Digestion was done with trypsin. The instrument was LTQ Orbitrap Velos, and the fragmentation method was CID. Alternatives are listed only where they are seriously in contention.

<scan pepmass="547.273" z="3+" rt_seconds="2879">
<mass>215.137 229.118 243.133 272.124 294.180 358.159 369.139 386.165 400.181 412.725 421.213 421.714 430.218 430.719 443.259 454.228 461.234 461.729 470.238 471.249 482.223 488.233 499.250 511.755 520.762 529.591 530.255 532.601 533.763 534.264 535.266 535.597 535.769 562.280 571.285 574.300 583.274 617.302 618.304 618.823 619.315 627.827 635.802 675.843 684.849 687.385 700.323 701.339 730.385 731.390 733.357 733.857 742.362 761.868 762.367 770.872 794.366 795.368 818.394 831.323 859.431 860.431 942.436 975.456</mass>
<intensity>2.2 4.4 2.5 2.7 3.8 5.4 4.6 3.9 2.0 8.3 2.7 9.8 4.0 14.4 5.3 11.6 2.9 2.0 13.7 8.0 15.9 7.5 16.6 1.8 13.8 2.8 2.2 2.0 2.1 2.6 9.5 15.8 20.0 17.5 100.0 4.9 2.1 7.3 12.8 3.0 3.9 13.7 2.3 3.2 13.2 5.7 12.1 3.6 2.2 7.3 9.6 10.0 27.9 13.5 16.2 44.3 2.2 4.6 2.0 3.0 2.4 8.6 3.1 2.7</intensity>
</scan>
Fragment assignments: 443.259 = y5 | 574.300 = y6 | 687.385 = y7 | 412.725 = y8^2 | 470.238 = y9^2 | 520.762 = y10^2 | 571.285 = y11^2 | 627.827 = y12^2 | 684.849 = y13^2 | 742.362 = y14^2 | 770.872 = y15^2 | 272.124 = b3 | 386.165 = b4 | 499.250 = b5 | 701.339 = b7 | 533.763 = b10^2 | 461.234 = y9-H2O^2 | 461.729 = y9-NH3^2 | 511.755 = y10-H2O^2 | 562.280 = y11-H2O^2 | 618.823 = y12-H2O^2 | 619.315 = y12-NH3^2 | 675.843 = y13-H2O^2 | 733.357 = y14-H2O^2 | 761.868 = y15-H2O^2 | 369.139 = b4-NH3 | 482.223 = b5-NH3 | 583.274 = b6-NH3 | 215.137 = internal-IT | 400.181 = internal-GDNI | 534.264 = b10^2 M+1 | 733.857 = y14-H2O^2 M+1 | 762.367 = y15-H2O^2 M+1
Candidates:
  VGDNITTDHIMPAGAK (0.99)
Formula: C69H114N20O24S
Theoretical neutral mass: 1638.8036 Da
Share of listed intensity explained: 66%
Bonds covered: 11 of 15
Precursor neutral mass: 1638.797 Da